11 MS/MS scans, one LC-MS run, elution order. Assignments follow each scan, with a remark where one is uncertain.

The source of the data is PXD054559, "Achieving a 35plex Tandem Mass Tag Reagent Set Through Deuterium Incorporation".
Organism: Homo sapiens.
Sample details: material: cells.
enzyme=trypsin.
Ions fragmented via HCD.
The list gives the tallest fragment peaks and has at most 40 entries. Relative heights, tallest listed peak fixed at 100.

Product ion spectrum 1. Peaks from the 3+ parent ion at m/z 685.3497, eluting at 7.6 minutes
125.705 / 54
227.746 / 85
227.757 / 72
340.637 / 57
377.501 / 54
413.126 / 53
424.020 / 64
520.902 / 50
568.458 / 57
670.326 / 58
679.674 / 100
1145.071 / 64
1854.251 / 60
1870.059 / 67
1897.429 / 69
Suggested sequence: none found

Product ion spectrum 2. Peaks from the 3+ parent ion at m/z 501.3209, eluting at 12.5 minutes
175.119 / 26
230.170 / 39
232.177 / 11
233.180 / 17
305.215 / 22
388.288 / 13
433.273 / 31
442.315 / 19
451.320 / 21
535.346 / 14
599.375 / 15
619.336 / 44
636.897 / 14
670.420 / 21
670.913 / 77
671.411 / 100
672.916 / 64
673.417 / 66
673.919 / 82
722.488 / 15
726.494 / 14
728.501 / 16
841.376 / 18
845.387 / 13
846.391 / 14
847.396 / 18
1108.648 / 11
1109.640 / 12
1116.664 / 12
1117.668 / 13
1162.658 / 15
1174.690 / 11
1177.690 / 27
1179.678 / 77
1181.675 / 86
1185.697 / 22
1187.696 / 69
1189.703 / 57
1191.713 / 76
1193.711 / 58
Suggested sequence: not identified

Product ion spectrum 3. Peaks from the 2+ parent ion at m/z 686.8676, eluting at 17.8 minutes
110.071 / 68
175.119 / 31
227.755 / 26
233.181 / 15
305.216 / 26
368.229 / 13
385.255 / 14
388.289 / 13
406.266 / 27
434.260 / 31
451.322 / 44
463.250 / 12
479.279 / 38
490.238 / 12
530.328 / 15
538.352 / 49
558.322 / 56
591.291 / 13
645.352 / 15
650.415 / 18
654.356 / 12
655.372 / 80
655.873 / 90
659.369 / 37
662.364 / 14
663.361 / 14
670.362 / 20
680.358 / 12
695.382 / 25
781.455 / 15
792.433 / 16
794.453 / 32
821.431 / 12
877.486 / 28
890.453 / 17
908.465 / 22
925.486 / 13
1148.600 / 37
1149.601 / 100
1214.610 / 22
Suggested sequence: none found

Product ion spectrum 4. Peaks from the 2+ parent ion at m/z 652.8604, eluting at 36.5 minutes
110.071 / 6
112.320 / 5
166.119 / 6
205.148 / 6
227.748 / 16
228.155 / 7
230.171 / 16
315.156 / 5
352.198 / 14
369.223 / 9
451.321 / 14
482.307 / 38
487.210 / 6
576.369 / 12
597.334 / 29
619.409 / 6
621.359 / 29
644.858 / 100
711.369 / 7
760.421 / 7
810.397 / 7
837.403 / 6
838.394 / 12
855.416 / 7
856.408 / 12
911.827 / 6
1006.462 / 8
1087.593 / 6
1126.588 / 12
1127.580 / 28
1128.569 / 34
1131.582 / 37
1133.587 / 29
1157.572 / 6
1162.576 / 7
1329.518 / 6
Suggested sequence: none found

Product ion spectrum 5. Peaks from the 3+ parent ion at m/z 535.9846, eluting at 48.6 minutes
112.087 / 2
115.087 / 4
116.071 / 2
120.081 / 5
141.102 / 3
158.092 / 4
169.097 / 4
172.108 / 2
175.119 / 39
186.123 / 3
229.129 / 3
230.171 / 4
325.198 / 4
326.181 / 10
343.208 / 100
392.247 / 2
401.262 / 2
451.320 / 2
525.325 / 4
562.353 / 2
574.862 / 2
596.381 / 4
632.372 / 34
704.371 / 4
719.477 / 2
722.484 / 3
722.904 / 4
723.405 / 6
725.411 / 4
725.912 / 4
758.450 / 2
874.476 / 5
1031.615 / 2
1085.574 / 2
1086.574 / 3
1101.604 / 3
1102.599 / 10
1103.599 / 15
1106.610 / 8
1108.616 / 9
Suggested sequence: no confident match

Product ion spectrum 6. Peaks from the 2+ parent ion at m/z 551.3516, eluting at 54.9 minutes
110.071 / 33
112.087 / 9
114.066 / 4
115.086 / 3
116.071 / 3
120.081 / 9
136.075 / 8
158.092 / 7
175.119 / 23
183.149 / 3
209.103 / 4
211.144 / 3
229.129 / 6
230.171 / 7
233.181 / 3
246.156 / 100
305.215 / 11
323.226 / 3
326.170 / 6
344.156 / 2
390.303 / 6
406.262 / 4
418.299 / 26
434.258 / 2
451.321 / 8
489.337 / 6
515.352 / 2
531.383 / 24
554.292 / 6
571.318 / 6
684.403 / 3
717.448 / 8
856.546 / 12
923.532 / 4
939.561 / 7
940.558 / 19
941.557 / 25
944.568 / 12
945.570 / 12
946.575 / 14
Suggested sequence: [TMTpro]-LLPLDAR (low)
Peaks accounted for: 246.156: y2 | 418.299: b1 | 531.383: b2 | 175.119: y1 | 856.546: b5 | 305.215: whole tag | 112.087: imm R-NH3 | 158.092: y1-NH3 | 229.129: y2-NH3 | 554.292: y5-NH3 | 571.318: y5 | 326.170: internal-PLD | 390.303: a1 | 183.149: internal-LP-CO | 684.403: y6 | 211.144: internal-LP | 344.156: y3-NH3

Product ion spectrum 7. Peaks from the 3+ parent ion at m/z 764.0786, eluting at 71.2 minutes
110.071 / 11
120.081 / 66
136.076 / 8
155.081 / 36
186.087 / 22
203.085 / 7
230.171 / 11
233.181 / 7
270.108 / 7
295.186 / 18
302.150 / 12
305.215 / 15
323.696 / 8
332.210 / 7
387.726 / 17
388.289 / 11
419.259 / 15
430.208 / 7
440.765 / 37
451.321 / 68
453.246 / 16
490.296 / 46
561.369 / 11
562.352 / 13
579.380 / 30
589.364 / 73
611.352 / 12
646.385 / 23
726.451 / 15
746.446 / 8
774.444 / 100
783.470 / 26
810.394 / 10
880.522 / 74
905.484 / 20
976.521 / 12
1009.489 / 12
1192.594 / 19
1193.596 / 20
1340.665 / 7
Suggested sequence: not identified

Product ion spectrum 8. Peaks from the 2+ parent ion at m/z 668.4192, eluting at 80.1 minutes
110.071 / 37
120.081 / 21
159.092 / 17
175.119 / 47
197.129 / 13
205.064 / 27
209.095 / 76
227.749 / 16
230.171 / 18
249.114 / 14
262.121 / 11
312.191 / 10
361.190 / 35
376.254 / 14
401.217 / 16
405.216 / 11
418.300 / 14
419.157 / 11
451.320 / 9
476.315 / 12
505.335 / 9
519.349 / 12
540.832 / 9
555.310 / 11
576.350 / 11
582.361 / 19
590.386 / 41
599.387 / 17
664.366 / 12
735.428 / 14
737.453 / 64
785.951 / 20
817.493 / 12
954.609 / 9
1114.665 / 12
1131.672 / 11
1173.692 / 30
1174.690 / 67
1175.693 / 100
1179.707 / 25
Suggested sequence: [TMTpro]-TLAFPLTIR (low)
Peaks accounted for: 737.453: b4 | 175.119: y1 | 590.386: b3 | 120.081: imm F | 582.361: y5-NH3 | 599.387: y5 | 519.349: b2 | 817.493: y7 | 312.191: internal-PLT

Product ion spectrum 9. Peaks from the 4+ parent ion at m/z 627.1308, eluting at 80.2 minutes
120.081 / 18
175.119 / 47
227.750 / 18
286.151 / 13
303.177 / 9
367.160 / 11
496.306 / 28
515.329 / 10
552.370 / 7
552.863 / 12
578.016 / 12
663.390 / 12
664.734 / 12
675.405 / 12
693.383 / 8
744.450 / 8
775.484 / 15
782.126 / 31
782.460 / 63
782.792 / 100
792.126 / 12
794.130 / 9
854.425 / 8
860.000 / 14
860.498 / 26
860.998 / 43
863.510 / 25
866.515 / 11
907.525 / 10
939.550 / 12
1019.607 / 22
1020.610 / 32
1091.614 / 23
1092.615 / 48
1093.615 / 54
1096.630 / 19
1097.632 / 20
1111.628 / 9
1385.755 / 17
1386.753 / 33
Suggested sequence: [TMTpro]-NIK[TMTpro]RPPGDIMFLLVQR (fairly high)
Peaks accounted for: 175.119: y1 | 496.306: b8^3 | 1019.607: y8 | 120.081: imm F | 1385.755: y12 | 775.484: y6 | 286.151: y2-NH3 | 939.550: b11^2 | 367.160: internal-PPGD | 515.329: y4 | 303.177: y2 | 693.383: y12^2

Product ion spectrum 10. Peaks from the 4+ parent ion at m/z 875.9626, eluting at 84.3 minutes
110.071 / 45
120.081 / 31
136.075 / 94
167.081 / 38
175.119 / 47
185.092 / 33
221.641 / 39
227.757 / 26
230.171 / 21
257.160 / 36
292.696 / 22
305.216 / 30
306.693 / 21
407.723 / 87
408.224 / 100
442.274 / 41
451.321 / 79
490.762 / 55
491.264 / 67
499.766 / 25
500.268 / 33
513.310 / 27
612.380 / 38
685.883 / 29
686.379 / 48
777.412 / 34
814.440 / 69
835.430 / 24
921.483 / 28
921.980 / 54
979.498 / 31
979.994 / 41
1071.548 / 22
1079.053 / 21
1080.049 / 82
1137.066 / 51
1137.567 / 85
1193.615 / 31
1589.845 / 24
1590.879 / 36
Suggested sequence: no confident match

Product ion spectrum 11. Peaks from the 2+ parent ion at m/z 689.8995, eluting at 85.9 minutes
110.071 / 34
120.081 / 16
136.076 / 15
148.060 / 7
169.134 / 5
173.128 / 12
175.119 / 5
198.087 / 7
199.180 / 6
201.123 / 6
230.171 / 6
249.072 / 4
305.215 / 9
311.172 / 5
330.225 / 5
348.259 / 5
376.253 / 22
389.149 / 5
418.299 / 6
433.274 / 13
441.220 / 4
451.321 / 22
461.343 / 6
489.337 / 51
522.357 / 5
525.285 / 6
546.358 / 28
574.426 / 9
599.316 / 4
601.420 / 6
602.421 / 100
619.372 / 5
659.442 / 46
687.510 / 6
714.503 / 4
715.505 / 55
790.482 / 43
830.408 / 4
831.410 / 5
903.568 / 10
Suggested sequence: [TMTpro]-QLLMLQSLE (medium)
Peaks accounted for: 659.442: b3 | 790.482: b4 | 546.358: b2 | 433.274: b1 | 903.568: b5 | 305.215: whole tag | 148.060: y1